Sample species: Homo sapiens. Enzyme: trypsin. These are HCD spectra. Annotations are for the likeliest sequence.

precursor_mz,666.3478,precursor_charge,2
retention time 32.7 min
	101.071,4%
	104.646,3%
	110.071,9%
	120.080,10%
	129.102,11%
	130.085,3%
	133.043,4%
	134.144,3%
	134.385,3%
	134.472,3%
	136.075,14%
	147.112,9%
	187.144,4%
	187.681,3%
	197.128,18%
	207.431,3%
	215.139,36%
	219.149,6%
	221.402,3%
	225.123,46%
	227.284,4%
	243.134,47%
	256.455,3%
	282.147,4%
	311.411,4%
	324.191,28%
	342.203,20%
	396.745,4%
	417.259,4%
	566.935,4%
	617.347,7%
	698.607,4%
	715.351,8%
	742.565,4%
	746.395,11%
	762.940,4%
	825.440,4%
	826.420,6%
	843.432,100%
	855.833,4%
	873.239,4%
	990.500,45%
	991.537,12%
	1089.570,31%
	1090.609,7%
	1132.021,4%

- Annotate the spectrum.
  147.11 is y1 +K, 417.26 is y3 +NR, 843.43 is y7, 990.50 is y8 +F, 1089.57 is y9 +V, 243.13 is b2 +[Acetyl]-SL, 342.20 is b3 +V, 129.10 is y1-H2O, 130.09 is y1-NH3, 225.12 is b2-H2O, 324.19 is b3-H2O, 215.14 is a2, 120.08 is immonium F

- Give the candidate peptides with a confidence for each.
  #1 [Acetyl]-SLVFPEAENRK [99%]

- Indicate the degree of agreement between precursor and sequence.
  m/z calculated: 666.3513. Resulting error: -5.3 ppm.

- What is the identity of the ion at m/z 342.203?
  The annotation at m/z 342.203 is b3, which stands for the first 3 residues (SLV), charge 1+.

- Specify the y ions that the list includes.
  y1, y3, y7, y8 and y9.